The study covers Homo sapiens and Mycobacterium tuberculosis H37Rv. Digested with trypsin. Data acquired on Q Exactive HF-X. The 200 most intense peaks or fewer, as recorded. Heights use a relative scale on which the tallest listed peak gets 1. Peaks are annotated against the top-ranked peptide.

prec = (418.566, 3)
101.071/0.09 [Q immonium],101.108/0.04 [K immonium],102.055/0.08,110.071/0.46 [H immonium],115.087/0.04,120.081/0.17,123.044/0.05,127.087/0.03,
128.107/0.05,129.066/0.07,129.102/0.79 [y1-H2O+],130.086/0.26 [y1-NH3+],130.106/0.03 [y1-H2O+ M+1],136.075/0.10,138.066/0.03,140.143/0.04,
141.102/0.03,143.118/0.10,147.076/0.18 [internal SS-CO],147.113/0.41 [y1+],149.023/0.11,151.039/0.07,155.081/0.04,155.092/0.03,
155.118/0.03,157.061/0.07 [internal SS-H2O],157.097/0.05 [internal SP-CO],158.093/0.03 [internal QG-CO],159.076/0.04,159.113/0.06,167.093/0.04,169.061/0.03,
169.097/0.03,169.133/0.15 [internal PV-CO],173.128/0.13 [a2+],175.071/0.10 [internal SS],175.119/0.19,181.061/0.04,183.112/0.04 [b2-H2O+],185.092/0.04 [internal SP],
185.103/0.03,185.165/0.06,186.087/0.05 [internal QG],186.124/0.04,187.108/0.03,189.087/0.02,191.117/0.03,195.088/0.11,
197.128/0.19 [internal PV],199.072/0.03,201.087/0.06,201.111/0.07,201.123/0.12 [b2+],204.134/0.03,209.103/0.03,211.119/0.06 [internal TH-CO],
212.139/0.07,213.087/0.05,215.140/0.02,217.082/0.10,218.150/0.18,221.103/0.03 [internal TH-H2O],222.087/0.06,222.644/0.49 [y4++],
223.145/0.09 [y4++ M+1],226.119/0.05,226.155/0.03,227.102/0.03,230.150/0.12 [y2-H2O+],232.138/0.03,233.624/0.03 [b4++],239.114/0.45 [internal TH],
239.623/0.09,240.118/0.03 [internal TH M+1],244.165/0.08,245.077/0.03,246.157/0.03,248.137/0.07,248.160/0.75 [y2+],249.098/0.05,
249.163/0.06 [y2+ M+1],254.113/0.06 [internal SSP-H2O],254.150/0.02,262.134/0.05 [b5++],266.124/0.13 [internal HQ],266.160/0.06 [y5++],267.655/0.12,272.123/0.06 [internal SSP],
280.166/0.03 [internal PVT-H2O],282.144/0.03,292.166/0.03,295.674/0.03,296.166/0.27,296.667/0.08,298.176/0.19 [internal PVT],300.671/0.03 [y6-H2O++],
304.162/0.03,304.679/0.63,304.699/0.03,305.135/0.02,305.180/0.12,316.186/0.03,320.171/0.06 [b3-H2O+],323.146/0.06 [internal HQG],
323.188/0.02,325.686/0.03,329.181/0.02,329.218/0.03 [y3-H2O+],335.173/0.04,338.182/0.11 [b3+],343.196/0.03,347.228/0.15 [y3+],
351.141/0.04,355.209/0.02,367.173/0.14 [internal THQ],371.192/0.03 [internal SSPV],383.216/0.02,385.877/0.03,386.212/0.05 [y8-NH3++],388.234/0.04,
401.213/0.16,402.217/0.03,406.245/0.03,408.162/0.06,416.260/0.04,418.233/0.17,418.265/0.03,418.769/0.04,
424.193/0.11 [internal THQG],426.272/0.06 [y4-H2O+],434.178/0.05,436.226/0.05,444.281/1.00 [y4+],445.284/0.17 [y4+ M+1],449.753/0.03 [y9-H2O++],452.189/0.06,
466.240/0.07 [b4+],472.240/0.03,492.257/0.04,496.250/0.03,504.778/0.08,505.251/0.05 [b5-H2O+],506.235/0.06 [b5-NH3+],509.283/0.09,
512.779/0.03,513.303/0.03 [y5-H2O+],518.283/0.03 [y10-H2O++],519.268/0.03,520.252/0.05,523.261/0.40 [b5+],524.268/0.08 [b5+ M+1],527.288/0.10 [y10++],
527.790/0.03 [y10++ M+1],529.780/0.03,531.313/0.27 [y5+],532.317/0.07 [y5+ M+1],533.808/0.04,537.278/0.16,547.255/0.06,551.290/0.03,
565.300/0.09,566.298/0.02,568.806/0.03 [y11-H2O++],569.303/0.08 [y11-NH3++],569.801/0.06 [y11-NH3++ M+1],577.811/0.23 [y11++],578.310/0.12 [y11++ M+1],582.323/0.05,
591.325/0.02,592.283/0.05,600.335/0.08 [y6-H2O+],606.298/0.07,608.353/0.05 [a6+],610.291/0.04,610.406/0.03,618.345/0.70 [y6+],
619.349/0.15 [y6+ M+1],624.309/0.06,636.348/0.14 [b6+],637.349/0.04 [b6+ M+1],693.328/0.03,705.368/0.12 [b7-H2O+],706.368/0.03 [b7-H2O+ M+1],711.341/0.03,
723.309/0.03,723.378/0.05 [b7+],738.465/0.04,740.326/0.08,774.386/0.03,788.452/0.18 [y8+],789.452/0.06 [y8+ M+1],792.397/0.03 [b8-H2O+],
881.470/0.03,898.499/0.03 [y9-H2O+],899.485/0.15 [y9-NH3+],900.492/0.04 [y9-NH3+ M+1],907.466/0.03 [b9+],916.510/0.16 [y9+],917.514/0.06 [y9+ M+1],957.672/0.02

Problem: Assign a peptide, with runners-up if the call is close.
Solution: VTHQGLSSPVTK
Confidence: 0.99

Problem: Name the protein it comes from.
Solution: Immunoglobulin kappa constant (IGKC, P01834, Homo sapiens), residues 89 to 100; the same sequence is also encoded elsewhere (other genes: 1).

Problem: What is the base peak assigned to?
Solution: At m/z 444.281 the ion is y4+, which denotes the last 4 residues (PVTK), charge 1+.